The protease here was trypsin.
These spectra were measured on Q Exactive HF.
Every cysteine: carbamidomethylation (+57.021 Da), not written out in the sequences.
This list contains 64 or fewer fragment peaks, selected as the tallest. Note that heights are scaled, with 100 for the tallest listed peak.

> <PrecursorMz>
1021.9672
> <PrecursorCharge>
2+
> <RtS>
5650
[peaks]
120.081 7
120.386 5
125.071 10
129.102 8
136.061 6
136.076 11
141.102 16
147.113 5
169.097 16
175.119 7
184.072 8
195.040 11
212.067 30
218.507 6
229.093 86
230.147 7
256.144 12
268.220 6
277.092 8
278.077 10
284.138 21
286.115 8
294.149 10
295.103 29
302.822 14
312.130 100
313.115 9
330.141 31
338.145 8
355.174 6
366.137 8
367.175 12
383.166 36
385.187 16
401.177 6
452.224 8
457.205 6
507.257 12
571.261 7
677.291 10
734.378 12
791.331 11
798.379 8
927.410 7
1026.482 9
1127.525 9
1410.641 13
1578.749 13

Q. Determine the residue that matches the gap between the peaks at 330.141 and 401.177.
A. Between the peaks lies a gap of 71.036, matching alanine (A), for which the residue mass is 71.037.

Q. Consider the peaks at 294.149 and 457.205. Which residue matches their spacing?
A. That is a gap of 163.056, so it matches tyrosine (Y) (residue mass 163.063).

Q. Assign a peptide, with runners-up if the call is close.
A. {"NNTAPAPWTYENINYM(+15.99)K": "confident"}

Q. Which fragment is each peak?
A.
312.130 b3-H2O
229.093 b2
383.166 b4-H2O
330.141 b3
212.067 b2-NH3
284.138 int(PW)
385.187 int(PWT)
169.097 int(AP)
141.102 int(AP-CO)
1578.749 y13-CH4SO
507.257 y4-CH4SO
734.378 y6-CH4SO
367.175 int(PWT-H2O)
256.144 int(PW-CO)
136.076 Y immonium
791.331 int(PWTYEN)
294.149 y2
677.291 int(PWTYE)
313.115 b3-NH3
1026.482 y8-CH4SO
798.379 y6
129.102 y1-H2O
571.261 y4
355.174 int(APW)
401.177 b4
457.205 y3
147.113 y1